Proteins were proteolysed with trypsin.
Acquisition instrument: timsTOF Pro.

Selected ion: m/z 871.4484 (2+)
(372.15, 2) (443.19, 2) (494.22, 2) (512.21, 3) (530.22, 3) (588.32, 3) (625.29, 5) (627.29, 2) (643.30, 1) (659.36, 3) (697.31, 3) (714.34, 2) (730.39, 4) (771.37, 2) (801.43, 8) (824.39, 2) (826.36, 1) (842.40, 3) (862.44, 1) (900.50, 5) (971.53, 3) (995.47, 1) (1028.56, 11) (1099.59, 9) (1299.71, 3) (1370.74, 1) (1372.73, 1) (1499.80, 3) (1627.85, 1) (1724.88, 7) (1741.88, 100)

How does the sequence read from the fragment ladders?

Precursor at m/z 871.4484 and 2+, hence neutral mass 1740.882 Da.

The y ions, taken from the C-terminus, build up from water plus a proton (19.018):
y? 588.32: +569.30 = a gap, left open
y? 659.36: +71.04 = A
y? 730.39: +71.03 = A
y? 801.43: +71.04 = A
y? 900.50: +99.07 = V
y? 971.53: +71.03 = A
y? 1028.56: +57.03 = G
y? 1099.59: +71.03 = A
y? 1299.71: +200.12 = a gap consistent with L/I + S, or T + V
y? 1370.74: +71.03 = A
y? 1499.80: +129.06 = E
y? 1627.85: +128.05 = Q
Step from the final y ion to the whole peptide (MH+): 114.04 = N

For the b series, read from the N-terminus and start from a proton (1.007):
b? 372.15: +371.14 = a gap, left open
b? 443.19: +71.04 = A
b? 530.22: +87.03 = S
b? 643.30: +113.08 = L/I
b? 714.34: +71.04 = A
b? 771.37: +57.03 = G
b? 842.40: +71.03 = A

Putting the steps together: NQEASLAGAVAAA(569.30 Da). This is not a full sequence. Read L as L or I.

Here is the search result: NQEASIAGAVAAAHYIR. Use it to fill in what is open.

Gap 569.30 -> HYIR (569.307)
Calculated mass 1740.891 Da; observed 1740.882 Da.

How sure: 0.99
Peak labels: prec = 1741.88, y10 = 1028.56, y11 = 1099.59, y7 = 801.43, y8 = 900.50, b6-H2O = 625.29, y6 = 730.39, y13 = 1299.71, y15 = 1499.80, b7-NH3 = 697.31, y5 = 659.36, y4 = 588.32, b9 = 842.40, b5 = 530.22, b5-H2O = 512.21, y9 = 971.53, b7 = 714.34, b9-H2O = 824.39, b3 = 372.15, b8 = 771.37, b4 = 443.19, b6 = 643.30, prec-H2O++ = 862.44, y14 = 1370.74, y16 = 1627.85, b11-NH3 = 995.47